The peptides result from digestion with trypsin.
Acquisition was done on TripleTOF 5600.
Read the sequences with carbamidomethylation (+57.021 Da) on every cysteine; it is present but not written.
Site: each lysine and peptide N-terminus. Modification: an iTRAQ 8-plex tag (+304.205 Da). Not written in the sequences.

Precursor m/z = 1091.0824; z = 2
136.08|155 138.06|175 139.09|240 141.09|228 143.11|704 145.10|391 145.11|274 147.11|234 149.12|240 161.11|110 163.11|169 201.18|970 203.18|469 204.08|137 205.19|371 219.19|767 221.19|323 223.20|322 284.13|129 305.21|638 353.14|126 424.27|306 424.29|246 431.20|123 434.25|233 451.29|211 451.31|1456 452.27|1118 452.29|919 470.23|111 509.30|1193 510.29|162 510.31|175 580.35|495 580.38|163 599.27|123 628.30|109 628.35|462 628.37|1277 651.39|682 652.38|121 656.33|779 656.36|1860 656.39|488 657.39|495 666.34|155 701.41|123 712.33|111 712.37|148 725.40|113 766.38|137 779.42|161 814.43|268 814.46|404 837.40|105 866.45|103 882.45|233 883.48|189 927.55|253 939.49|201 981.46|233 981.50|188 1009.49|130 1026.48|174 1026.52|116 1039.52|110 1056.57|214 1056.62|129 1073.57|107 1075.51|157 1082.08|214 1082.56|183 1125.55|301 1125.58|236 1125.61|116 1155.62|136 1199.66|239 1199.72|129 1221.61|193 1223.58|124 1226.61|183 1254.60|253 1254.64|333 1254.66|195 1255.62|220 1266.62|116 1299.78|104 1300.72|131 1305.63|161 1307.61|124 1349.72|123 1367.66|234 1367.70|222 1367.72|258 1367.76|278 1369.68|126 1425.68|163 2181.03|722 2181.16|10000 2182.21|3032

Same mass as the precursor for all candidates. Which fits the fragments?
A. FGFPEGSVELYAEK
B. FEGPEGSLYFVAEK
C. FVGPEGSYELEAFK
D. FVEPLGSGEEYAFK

A, which is FGFPEGSVELYAEK.

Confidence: 99%
Assignments: y1 = 451.31; y2 = 580.35; y3 = 651.39; y4 = 814.46; y5 = 927.55; b1 = 452.29; b2 = 509.30; b3 = 656.36; b5 = 882.45; b6 = 939.49; b7 = 1026.52; b8 = 1125.58; b9 = 1254.64; b10 = 1367.72; b10-H2O = 1349.72; a1 = 424.29; a3 = 628.37; prec-H2O²⁺ = 1082.08; prec-NH3²⁺ = 1082.56; prec = 2181.16; PEGSV internal = 470.23; PEGSVE internal = 599.27; imm. Y = 136.08; whole tag = 305.21